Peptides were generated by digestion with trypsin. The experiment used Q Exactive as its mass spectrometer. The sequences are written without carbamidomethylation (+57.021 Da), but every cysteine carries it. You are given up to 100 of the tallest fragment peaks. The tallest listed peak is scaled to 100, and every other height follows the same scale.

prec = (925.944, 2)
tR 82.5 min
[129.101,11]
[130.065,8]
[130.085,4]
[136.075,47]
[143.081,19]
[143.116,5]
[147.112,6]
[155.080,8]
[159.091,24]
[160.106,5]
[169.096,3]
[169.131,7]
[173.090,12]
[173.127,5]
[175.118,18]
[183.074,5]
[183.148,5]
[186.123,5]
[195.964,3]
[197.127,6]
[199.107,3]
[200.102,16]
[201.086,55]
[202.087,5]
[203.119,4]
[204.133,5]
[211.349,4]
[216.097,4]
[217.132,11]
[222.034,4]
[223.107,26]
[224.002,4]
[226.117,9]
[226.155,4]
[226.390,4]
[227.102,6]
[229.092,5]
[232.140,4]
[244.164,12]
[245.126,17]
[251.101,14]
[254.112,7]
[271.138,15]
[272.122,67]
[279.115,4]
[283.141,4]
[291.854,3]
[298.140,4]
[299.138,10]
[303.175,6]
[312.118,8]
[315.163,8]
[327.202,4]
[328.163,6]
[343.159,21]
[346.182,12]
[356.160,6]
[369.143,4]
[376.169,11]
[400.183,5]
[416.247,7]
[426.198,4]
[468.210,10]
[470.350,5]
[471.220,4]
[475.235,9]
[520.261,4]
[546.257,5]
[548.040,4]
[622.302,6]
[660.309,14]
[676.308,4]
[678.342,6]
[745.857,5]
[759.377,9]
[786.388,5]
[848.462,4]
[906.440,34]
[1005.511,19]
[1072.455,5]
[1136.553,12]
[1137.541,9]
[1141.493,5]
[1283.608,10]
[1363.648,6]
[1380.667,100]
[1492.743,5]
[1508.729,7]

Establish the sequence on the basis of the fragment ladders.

The neutral mass is 1849.873 Da for the 2+ precursor at m/z 925.944.

y-ion series, C-terminus onward, starting at 19.018 (water plus a proton):
y1 175.118: +156.100 = R
y2 232.140: +57.022 = G
y3 346.182: +114.042 = N
y4 475.235: +129.053 = E
y5 546.257: +71.022 = A
y6 660.309: +114.052 = N
y7 759.377: +99.068 = V
y8 906.440: +147.063 = F
y9 1005.511: +99.071 = V
y10 1136.553: +131.042 = M
y11 1283.608: +147.055 = F
y12 1380.667: +97.059 = P
y13 1508.729: +128.062 = Q
Subtracting the last y ion from MH+: 342.15 = a gap (residues unknown)

From the N-terminus, the b series, with one proton (1.007) as its origin:
b2 201.086: +200.079 = tentatively A + E, order unknown
b3 272.122: +71.036 = A
b4 343.159: +71.037 = A
b5 471.220: +128.061 = Q

These singly charged ions give only part of the sequence: {200.079}AAQPFMVFVNAENGR.

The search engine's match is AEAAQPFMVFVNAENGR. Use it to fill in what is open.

200.079: AE, 200.080 by calculation
Total: 1849.878 Da calculated, 1849.873 Da from the precursor.

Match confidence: almost certain
Annotated peaks: {"175.12": "y1", "232.14": "y2", "346.18": "y3", "475.24": "y4", "546.26": "y5", "660.31": "y6", "759.38": "y7", "906.44": "y8", "1005.51": "y9", "1136.55": "y10", "1283.61": "y11", "1380.67": "y12", "1508.73": "y13", "201.09": "b2", "272.12": "b3", "343.16": "b4", "471.22": "b5", "1363.65": "y12-NH3", "745.86": "y13-H2O²⁺", "183.07": "b2-H2O", "254.11": "b3-H2O", "173.09": "a2", "315.16": "a4", "143.08": "internal AA", "200.10": "internal AQ", "217.13": "internal PF-CO", "226.12": "internal QP", "245.13": "internal PF", "271.14": "internal AAQ", "279.12": "internal FM", "376.17": "internal PFM", "400.18": "internal EAAQ", "622.30": "internal PFMVF"}